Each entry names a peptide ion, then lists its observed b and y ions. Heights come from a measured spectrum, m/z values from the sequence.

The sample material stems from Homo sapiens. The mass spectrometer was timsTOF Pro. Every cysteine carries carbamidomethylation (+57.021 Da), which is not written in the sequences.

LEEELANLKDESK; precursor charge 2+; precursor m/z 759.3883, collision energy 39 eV
243.13 44 b2
372.18 100 b3
478.21 49 y4
501.22 73 b4
606.31 73 y5
614.30 30 b5
719.39 54 y6
799.38 37 b7
833.44 34 y7
904.47 60 y8
1275.64 41 y11
1284.63 30 b11
1404.69 57 y12

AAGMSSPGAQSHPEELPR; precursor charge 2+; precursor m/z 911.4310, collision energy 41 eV
272.17 93 y2
505.21 83 b6
514.30 63 y4
643.34 60 y5
659.28 17 b8
730.32 55 b9
740.39 70 y6
858.38 33 b10
877.45 100 y7
1082.47 17 b12
1092.54 67 y9
1163.58 18 y10
1220.60 33 y11
1317.65 40 y12
1404.69 77 y13

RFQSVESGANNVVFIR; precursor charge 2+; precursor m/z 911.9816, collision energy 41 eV
519.27 63 b4
747.38 100 b6
834.41 72 b7
891.43 61 b8
962.47 50 b9
1076.51 52 b10
1388.69 54 b13

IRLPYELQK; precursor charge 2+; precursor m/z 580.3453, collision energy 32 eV
275.17 72 y2
388.26 44 y3
480.33 44 b4
643.39 70 b5
680.36 47 y5
772.44 100 b6
885.52 78 b7
890.50 19 y7
1013.58 43 b8

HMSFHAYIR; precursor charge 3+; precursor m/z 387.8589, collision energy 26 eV
269.11 99 b2
451.27 100 y3
503.21 79 b4
522.30 31 y4
659.36 26 y5
806.43 45 y6

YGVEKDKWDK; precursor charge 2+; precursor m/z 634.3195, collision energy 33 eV
221.09 22 b2
262.14 40 y2
320.16 18 b3
448.22 39 y3
449.20 100 b4
576.31 43 y4
577.30 30 b5
691.34 32 y5
692.33 17 b6
819.44 38 y6
820.42 35 b7
948.48 9 y7
1006.50 20 b8
1047.55 38 y8
1104.57 8 y9
1121.53 9 b9

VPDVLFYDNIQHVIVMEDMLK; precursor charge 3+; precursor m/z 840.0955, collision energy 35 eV
312.16 100 b3
391.24 58 y3
411.22 43 b4
433.21 51 y7++
489.75 32 y8++
506.26 49 y4
524.31 58 b5
539.29 60 y9++
607.82 75 y10++
635.31 35 y5
671.38 31 b6
721.36 36 b12++
766.35 49 y6
770.89 70 b13++
827.44 61 b14++
834.44 88 b7
865.42 43 y7
924.46 11 y15++
978.50 11 y8
997.99 49 y16++
1054.53 34 y17++
1064.52 10 b18++
1104.07 9 y18++
1130.04 25 b19++
1186.59 33 b20++
1210.11 20 y20++
1304.65 23 b11

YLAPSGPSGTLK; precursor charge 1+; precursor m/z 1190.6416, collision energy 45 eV
348.19 89 b3
418.27 100 y4
589.30 58 b6
602.35 70 y6
659.37 45 y7
843.46 70 y9
914.49 19 y10
931.45 92 b10

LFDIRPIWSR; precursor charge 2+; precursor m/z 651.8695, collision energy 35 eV
262.15 38 y2
376.19 43 b3
448.23 58 y3
489.27 11 b4
561.31 24 y4
645.37 43 b5
658.37 100 y5
855.51 21 b7
1041.59 52 b8
1042.58 8 y8

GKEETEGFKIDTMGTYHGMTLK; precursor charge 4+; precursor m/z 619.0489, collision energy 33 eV
315.17 44 b3
343.69 100 y6++
361.24 22 y3
425.22 46 y7++
444.21 30 b4
504.25 47 y9++
545.26 46 b5
549.31 69 y5
560.29 52 b10++
569.77 41 y10++
617.80 64 b11++
620.30 94 y11++
674.30 10 b6
677.81 30 y12++
686.37 49 y6
731.32 51 b7
734.35 68 y13++
762.36 62 b14++
849.43 42 y7
878.39 55 b8
900.44 40 y16++
950.48 43 y8
1006.48 13 b9
1007.50 69 y9
1080.01 69 y19++

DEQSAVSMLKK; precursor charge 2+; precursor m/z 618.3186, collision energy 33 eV
245.08 62 b2
275.21 12 y2
373.14 45 b3
388.29 28 y3
460.17 100 b4
519.33 68 y4
531.20 13 b5
606.36 44 y5
630.27 46 b6
705.43 59 y6
776.47 77 y7
863.50 30 y8
961.43 27 b9
991.56 84 y9

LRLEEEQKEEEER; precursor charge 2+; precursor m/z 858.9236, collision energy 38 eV
433.20 53 y3
562.25 58 y4
641.36 53 b5
819.38 100 y6
1205.53 22 y9